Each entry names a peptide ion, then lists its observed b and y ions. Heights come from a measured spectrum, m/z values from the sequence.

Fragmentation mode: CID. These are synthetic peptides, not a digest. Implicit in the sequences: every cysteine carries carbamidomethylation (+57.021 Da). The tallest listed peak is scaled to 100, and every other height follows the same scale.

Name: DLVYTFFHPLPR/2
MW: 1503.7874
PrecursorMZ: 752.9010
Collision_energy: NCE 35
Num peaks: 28
229.118 6 b2
272.172 17 y2
328.187 13 b3
385.256 4 y3
457.256 8 y7 2+
482.309 100 y4
491.250 4 b4
507.780 11 y8 2+
512.250 2 b8 2+
560.777 6 b9 2+
589.311 37 y9 2+
592.298 8 b5
617.319 64 b10 2+
619.367 66 y5
638.846 38 y10 2+
695.388 42 y11 2+
739.366 7 b6
766.436 44 y6
886.435 12 b7
913.504 39 y7
1014.552 48 y8
1023.493 48 b8
1120.546 2 b9
1177.615 37 y9
1233.630 19 b10
1276.684 4 y10
1330.683 3 b11
1389.768 1 y11

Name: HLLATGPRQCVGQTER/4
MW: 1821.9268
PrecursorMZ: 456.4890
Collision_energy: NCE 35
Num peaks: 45
175.119 2 y1
203.108 2 y3 2+
218.139 1 b4 2+
251.150 1 b2
267.138 4 y4 2+
268.663 1 b5 2+
295.648 7 y5 2+
297.174 2 b6 2+
304.162 5 y2
325.523 1 b9 3+
345.700 1 b7 2+
378.521 1 y9 3+
378.866 29 b10 3+
405.209 24 y3
410.872 3 y10 3+
411.889 79 b11 3+
423.751 4 b8 2+
425.198 2 y7 2+
429.879 3 y11 3+
430.896 60 b12 3+
435.271 3 b4
473.582 8 b13 3+
487.780 5 b9 2+
489.227 1 y8 2+
507.265 9 b14 3+
524.935 1 y14 3+
533.268 23 y4
536.319 1 b5
550.279 2 b15 3+
562.630 1 y15 3+
567.278 1 y9 2+
567.795 100 b10 2+
590.289 63 y5
593.341 1 b6
615.804 4 y10 2+
617.330 46 b11 2+
644.315 2 y11 2+
645.840 15 b12 2+
689.358 1 y6
690.393 1 b7
709.870 4 b13 2+
730.357 1 y13 2+
824.915 1 b15 2+
977.447 1 y8
1134.584 1 b10

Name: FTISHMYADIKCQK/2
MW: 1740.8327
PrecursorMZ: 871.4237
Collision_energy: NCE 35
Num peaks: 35
275.171 2 y2
362.207 1 b3
435.202 13 y3
449.239 2 b4
476.223 1 b8 2+
513.258 1 y8 2+
533.737 1 b9 2+
563.297 9 y4
578.778 2 y9 2+
586.298 6 b5
590.279 1 b10 2+
647.308 8 y10 2+
654.326 2 b11 2+
676.381 28 y5
690.824 16 y11 2+
717.339 11 b6
734.342 6 b12 2+
747.366 15 y12 2+
791.408 9 y6
797.889 8 y13 2+
798.371 15 b13 2+
862.445 100 y7
880.402 3 b7
951.439 7 b8
1025.508 24 y8
1066.466 28 b9
1156.549 22 y9
1179.550 16 b10
1293.608 6 y10
1307.645 6 b11
1380.640 4 y11
1467.676 2 b12
1493.724 1 y12
1594.772 2 y13
1595.734 1 b13

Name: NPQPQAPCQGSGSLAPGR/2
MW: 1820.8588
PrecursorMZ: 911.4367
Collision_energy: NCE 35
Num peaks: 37
329.193 56 y3
340.162 23 b3
400.230 24 y4
401.214 3 y9 2+
437.214 3 b4
513.314 7 y5
545.259 1 y11 2+
565.273 7 b5
593.785 12 y12 2+
600.346 7 y6
629.304 8 y13 2+
636.310 24 b6
657.368 9 y7
693.333 3 y14 2+
733.363 8 b7
741.860 85 y15 2+
744.400 9 y8
801.421 13 y9
805.889 33 y16 2+
854.415 65 y17 2+
893.393 22 b8
929.480 6 y10
1021.452 3 b9
1078.474 2 b10
1089.511 4 y11
1165.505 2 b11
1186.563 92 y12
1222.527 1 b12
1257.600 22 y13
1309.559 3 b13
1385.659 4 y14
1422.643 8 b14
1482.712 100 y15
1493.680 17 b15
1590.733 1 b16
1610.770 2 y16
1647.754 2 b17

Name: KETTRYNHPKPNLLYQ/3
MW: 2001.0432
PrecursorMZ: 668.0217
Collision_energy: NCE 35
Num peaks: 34
258.145 1 b2
310.140 10 y2
359.193 1 b3
390.206 1 b6 2+
423.224 1 y3
438.253 1 y7 2+
447.227 1 b7 2+
460.240 1 b4
486.779 2 y8 2+
515.757 12 b8 2+
536.308 1 y4
555.309 3 y9 2+
564.283 1 b9 2+
612.330 1 y10 2+
616.341 1 b5
628.331 3 b10 2+
650.351 11 y5
676.857 1 b11 2+
733.879 2 b12 2+
747.404 2 y6
779.405 1 b6
790.421 5 b13 2+
822.436 1 y13 2+
846.963 74 b14 2+
872.960 6 y14 2+
875.499 1 y7
893.448 1 b7
928.494 100 b15 2+
937.481 16 y15 2+
972.551 3 y8
1030.506 5 b8
1109.610 1 y9
1127.559 1 b9
1255.654 1 b10

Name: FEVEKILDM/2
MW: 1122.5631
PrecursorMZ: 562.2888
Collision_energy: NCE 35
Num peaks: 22
265.085 23 y2
277.118 56 b2
310.178 1 y5 2+
317.166 1 b5 2+
373.708 1 b6 2+
374.699 1 y6 2+
376.187 10 b3
378.169 5 y3
424.233 4 y7 2+
430.250 1 b7 2+
487.763 14 b8 2+
488.755 4 y8 2+
491.253 3 y4
505.229 7 b4
619.348 11 y5
633.324 4 b5
746.408 12 b6
748.391 31 y6
847.459 100 y7
859.492 41 b7
974.519 22 b8
976.502 3 y8

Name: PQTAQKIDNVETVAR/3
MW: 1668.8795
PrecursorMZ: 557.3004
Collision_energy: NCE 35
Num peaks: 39
173.116 1 y3 2+
175.119 2 y1
223.640 1 y4 2+
226.119 17 b2
246.156 3 y2
288.161 1 y5 2+
327.166 6 b3
337.695 1 y6 2+
345.224 4 y3
384.224 3 b7 2+
398.203 3 b4
441.738 21 b8 2+
446.272 22 y4
452.230 1 y8 2+
498.759 3 b9 2+
526.262 8 b5
548.293 5 b10 2+
572.820 6 y10 2+
575.315 55 y5
612.815 2 b11 2+
636.849 5 y11 2+
654.357 8 b6
663.338 2 b12 2+
672.367 24 y12 2+
674.383 11 y6
712.873 1 b13 2+
722.891 100 y13 2+
748.391 1 b14 2+
767.441 1 b7
786.921 18 y14 2+
788.426 20 y7
882.468 3 b8
903.453 17 y8
996.511 1 b9
1016.537 7 y9
1095.579 1 b10
1144.632 1 y10
1224.622 1 b11
1272.691 1 y11